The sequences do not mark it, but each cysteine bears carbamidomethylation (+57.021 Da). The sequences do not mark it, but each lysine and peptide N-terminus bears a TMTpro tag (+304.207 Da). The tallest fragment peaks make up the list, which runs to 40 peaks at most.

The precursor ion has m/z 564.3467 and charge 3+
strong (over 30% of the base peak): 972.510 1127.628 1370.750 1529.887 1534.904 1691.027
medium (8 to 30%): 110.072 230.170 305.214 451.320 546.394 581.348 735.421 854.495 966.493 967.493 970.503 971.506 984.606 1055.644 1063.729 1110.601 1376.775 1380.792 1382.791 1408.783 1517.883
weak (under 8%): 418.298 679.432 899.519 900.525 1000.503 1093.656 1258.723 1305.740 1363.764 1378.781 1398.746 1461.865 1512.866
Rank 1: HRPGFLDLK
Estimated confidence: confident
Modified residues: only the fixed ones
Calculated monoisotopic mass: 1690.0176 Da
Precursor mass error: +0.4 ppm
Matched intensity: 35%
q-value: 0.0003
From protein: Talin-2 isoform X1 (TLN2, A0A9F2NHH7)
Position in protein: 257-265
Taxon: Python bivittatus
Observed mass: 1690.018 Da
Order not shown by the fragments: H1-R2, P3-F5
Labelled peaks:
mz,ion
110.07,immonium H
305.21,cleaved tag
451.32,y1
546.39,y2-18
581.35,b2-17
679.43,y3
735.42,b4-17
899.52,b5
1093.66,y7
1110.60,b7-17
1127.63,b7
1691.03,p

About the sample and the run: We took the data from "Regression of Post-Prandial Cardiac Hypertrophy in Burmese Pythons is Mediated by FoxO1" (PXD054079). Sample: Python bivittatus. Conditions of this sample: material: heart ventricle tissue; mixed: pooled feeding timepoints (TMT multiplex). Digestion protease: trypsin. Acquisition was done on Q Exactive HF-X. Peaks come from MaxQuant's processed lists, in which most multiply charged fragments are given as 1+.